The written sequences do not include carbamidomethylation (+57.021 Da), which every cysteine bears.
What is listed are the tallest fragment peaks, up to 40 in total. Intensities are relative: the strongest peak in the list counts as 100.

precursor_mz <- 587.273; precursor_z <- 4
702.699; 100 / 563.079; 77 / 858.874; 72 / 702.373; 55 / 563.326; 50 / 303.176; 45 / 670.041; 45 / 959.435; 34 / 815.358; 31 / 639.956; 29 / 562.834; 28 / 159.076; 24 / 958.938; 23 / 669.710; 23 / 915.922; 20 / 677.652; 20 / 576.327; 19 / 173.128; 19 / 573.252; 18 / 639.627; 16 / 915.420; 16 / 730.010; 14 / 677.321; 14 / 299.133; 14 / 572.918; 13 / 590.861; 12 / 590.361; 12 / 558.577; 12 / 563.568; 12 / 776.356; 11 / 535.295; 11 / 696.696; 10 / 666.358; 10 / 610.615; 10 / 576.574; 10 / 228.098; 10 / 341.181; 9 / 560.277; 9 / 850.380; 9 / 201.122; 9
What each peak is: 858.874 = y16++ | 303.176 = y2 | 959.435 = y18++ 13C | 815.358 = y15++ | 639.956 = y18+++ 13C | 159.076 = b2 | 958.938 = y18++ | 915.922 = y17++ 13C | 677.652 = y19+++ 13C | 573.252 = y16+++ 13C | 639.627 = y18+++ | 915.420 = y17++ | 730.010 = y21+++ | 677.321 = y19+++ | 299.133 = b4-H2O | 572.918 = y16+++ | 776.356 = y7 | 610.615 = y17+++ | 228.098 = b3-H2O | 560.277 = y5
Assignment: SASALSISGGEEKSEHSEAADQR
Confidence: highly likely
Mods: none; Cleavages seen: 9 of 22; Observed mass: 2345.063 Da

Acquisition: organism=Mus musculus. Recorded for this sample: material: tibialis anterior muscle (pooled); extract: diGly (K-ε-GG) ubiquitin remnant peptide enrichment. The proteins underwent trypsin digestion. Instrument and fragmentation method: Orbitrap Fusion Lumos, HCD.